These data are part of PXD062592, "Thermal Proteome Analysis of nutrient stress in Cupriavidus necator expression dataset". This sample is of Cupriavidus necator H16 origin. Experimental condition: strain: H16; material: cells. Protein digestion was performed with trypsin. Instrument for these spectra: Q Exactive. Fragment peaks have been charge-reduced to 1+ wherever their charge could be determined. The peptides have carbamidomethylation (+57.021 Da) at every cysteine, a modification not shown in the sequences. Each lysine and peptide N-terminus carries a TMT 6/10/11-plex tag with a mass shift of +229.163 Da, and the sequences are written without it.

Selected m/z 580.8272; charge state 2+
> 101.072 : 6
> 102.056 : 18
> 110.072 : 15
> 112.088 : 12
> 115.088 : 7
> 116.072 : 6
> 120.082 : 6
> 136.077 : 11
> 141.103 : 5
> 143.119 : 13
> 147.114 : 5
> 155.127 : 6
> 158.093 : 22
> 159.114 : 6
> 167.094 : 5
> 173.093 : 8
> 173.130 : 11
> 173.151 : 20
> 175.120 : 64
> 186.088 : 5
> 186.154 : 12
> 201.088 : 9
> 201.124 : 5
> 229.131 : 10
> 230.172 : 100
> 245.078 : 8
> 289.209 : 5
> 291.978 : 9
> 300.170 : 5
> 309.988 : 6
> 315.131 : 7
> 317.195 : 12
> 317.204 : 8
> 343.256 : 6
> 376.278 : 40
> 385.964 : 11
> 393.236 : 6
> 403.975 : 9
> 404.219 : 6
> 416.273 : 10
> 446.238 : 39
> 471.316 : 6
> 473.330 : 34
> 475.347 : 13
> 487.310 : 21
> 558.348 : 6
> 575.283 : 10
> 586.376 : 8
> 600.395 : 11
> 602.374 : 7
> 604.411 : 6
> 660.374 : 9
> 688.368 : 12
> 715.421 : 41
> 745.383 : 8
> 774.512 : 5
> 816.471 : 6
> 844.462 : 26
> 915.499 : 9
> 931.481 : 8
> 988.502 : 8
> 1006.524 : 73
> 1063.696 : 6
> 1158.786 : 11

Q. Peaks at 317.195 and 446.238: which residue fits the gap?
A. The residue mass of glutamate (E) is 129.043, which matches the gap of 129.043.

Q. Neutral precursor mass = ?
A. 1159.640 Da. Working: subtract the proton mass 1.00728 from the m/z, then multiply by 2.

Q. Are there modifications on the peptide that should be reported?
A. No, nothing to report.

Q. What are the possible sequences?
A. SVALDEAAR
Confidence in the match: 0.99
Close rivals: n/a

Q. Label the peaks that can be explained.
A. Imm-E (102.06) | Imm-R-NH3 (112.09) | y1-NH3 (158.09) | y1 (175.12) | y2-NH3 (229.13) | tag ion (230.17) | a1 (289.21) | y3-NH3 (300.17) | y3 (317.20) | b1 (317.20) | b2 (416.27) | y4 (446.24) | b3 (487.31) | b4 (600.40) | b5 (715.42) | y7 (745.38) | a6 (816.47) | b6 (844.46) | b7 (915.50)

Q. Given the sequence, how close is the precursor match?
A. Error in ppm: -0.1 (calculated m/z 580.8273).

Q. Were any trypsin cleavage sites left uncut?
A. Missed sites: 0.